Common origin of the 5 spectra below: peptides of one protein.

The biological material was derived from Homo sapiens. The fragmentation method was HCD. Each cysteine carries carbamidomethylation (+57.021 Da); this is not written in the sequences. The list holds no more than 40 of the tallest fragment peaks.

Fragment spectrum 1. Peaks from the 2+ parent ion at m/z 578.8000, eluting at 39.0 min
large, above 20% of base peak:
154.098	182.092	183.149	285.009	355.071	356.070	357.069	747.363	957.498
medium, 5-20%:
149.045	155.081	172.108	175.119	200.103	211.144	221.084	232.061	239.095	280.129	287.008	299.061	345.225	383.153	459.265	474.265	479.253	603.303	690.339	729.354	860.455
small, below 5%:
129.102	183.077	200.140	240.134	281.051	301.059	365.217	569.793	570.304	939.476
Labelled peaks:
mz,ion
175.12,y1
345.23,y3
474.27,y4
603.30,y5
690.34,y6
747.36,y7
860.46,y8
957.50,y9
479.25,y9++
200.10,b2
729.35,y7-H2O
182.09,b2-H2O
183.08,b2-NH3
280.13,b3-NH3
172.11,a2
569.79,precursor-H2O++
183.15,internal-PI-CO
211.14,internal-PI
Matches:
1) QAPIGSEEGLR, probability 0.99

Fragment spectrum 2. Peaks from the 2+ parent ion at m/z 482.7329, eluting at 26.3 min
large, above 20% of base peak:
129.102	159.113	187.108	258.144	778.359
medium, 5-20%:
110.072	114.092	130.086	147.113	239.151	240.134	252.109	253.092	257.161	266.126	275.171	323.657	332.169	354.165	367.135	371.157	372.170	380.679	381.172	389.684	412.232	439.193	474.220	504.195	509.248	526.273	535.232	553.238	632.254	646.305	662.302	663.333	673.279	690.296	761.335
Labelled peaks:
mz,ion
147.11,y1
275.17,y2
412.23,y3
526.27,y4
663.33,y5
332.17,y5++
778.36,y6
389.68,y6++
187.11,b2
439.19,b4
553.24,b5
690.30,b6
129.10,y1-H2O
130.09,y1-NH3
257.16,y2-H2O
258.14,y2-NH3
509.25,y4-NH3
646.31,y5-NH3
323.66,y5-NH3++
761.34,y6-NH3
380.68,y6-H2O++
381.17,y6-NH3++
159.11,a2
662.30,a6
474.22,precursor-NH3++
252.11,internal-HN
253.09,internal-DH
266.13,internal-HQ
367.14,internal-DHN
504.20,internal-DHNH
110.07,imm. H
Matches:
1) SVDHNHQK, probability 0.99

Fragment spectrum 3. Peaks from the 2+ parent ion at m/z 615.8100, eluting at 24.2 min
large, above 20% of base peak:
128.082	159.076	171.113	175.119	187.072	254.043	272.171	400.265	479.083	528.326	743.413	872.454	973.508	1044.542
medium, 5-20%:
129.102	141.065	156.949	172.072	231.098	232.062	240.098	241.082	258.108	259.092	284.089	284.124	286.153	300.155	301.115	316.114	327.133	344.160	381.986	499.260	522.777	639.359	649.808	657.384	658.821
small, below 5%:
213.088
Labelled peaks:
mz,ion
175.12,y1
272.17,y2
400.27,y3
528.33,y4
743.41,y6
872.45,y7
973.51,y8
1044.54,y9
522.78,y9++
187.07,b2
258.11,b3
639.36,y5-NH3
240.10,b3-H2O
159.08,a2
213.09,internal-TE-H2O
231.10,internal-TE
Matches:
1) GEATESQQKPR, probability 0.90

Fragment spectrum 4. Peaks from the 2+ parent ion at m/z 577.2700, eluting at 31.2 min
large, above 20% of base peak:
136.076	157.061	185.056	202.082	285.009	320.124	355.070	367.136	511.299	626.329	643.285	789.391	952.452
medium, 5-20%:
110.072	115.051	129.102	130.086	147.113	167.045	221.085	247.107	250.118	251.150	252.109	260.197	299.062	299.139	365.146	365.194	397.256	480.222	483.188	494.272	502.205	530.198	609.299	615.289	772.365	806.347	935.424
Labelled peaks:
mz,ion
147.11,y1
260.20,y2
397.26,y3
511.30,y4
626.33,y5
789.39,y6
952.45,y7
202.08,b2
365.15,b3
129.10,y1-H2O
130.09,y1-NH3
494.27,y4-NH3
609.30,y5-NH3
772.37,y6-NH3
935.42,y7-NH3
185.06,b2-NH3
251.15,internal-HL
252.11,internal-NH
365.19,internal-NHL
367.14,internal-DNH
480.22,internal-DNHL
530.20,internal-YDNH
110.07,imm. H
136.08,imm. Y
Matches:
1) SNYYDNHLK, probability 0.90

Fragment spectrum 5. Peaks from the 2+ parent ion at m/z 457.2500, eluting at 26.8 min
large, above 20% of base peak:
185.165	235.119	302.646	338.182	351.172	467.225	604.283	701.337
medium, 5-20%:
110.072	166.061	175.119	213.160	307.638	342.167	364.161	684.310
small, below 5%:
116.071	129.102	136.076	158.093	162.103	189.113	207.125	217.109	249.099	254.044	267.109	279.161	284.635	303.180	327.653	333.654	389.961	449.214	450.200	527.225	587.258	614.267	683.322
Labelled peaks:
mz,ion
175.12,y1
338.18,y2
467.23,y3
604.28,y4
302.65,y4++
701.34,y5
351.17,y5++
213.16,b2
158.09,y1-NH3
449.21,y3-H2O
450.20,y3-NH3
587.26,y4-NH3
683.32,y5-H2O
684.31,y5-NH3
342.17,y5-H2O++
185.17,a2
207.13,internal-PH-CO
235.12,internal-PH
249.10,internal-HE-H2O
267.11,internal-HE
364.16,internal-PHE
527.23,internal-PHEY
110.07,imm. H
136.08,imm. Y
Matches:
1) VIPHEYR, probability 0.99

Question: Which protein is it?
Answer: Exonuclease 3'-5' domain-containing protein 2 (EXD2, Q9NVH0).

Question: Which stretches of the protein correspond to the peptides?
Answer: GEATESQQKPR (306-316), VIPHEYR (434-440), SNYYDNHLK (466-474), QAPIGSEEGLR (482-492), SVDHNHQK (600-607).

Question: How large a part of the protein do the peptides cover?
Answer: 7%, that is 46 of 621 residues.